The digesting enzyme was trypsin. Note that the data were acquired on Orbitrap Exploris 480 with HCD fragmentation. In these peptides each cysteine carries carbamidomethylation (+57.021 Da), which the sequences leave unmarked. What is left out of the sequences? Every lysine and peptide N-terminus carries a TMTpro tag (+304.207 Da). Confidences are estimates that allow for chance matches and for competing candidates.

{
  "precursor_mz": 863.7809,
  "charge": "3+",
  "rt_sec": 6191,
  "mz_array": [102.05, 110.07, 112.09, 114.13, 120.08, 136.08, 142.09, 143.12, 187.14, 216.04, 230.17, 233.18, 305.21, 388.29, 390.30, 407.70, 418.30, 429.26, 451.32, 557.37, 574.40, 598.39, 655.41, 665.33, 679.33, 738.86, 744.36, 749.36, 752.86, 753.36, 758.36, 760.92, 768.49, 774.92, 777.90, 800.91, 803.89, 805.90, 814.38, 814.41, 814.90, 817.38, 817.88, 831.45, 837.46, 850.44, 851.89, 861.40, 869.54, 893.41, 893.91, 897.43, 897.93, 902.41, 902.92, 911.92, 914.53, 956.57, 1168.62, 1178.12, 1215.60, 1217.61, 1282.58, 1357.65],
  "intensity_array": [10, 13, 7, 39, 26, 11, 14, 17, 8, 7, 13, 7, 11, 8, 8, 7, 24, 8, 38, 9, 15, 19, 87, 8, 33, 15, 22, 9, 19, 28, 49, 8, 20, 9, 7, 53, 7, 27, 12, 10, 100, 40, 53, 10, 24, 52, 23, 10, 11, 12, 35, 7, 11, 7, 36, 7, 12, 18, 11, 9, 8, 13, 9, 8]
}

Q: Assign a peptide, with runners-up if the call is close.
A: IRPGEY(+79.97)EQFESTIGFK (very strong)

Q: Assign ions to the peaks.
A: 102.05 -> E immonium, 112.09 -> R-NH3 immonium, 120.08 -> F immonium, 136.08 -> Y immonium, 216.04 -> Y(ph) immonium, 305.21 -> cleaved tag, 390.30 -> a1+, 418.30 -> b1+, 429.26 -> b5++, 451.32 -> y1+, 557.37 -> b2-NH3+, 574.40 -> b2+, 598.39 -> y2+, 655.41 -> y3+, 679.33 -> b8++, 752.86 -> b9++, 753.36 -> b9++ isotope, 768.49 -> y4+, 817.38 -> b10++, 817.88 -> b10++ isotope, 851.89 -> b11-H2O++, 869.54 -> y5+, 902.41 -> b12-H2O++, 956.57 -> y6+, 1357.65 -> b8+

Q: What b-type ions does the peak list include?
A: b1, b2, b5, b8, b9 and b10.

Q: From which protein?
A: Band 4.1-like protein 1 (EPB41L1, Q9H4G0), residues 338 to 353.